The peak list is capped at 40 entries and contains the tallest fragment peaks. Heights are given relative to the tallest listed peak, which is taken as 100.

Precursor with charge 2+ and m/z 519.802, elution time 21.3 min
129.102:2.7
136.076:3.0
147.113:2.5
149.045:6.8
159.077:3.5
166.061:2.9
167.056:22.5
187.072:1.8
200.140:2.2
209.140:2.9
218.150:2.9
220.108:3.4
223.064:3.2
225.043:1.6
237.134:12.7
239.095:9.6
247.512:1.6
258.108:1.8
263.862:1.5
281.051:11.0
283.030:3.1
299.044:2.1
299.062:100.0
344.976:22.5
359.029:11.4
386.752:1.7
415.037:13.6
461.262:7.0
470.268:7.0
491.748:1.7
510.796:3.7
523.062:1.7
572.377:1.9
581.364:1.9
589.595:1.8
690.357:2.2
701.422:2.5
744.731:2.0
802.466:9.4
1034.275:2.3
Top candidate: VHTEALGLAK
Certainty: very strong
Formula: C46H79N13O14; Backbone bonds with an ion: 6 of 9; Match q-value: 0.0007; Protein's organism: Candidatus Thiodictyon; Residues the ladder does not order: A5-L8
Annotated peaks: {"129.102": "y1-H2O", "147.113": "y1", "200.140": "y2-H2O", "209.140": "a2", "218.150": "y2", "237.134": "b2", "461.262": "y9-H2O^2", "470.268": "y9^2", "510.796": "parent-H2O^2", "572.377": "y6", "690.357": "b7-H2O", "701.422": "y7", "802.466": "y8"}

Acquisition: Organism: Candidatus Thiodictyon syntrophicum str. Cad16. Sample details: strain: Cad16T; genome: GCA_002813775.1; material: cells from in situ dialysis bag culture; medium: autotrophic Pfennig's medium II; setting: Lake Cadagno chemocline, in situ. Digestion protease: trypsin. Setup: Q Exactive, HCD.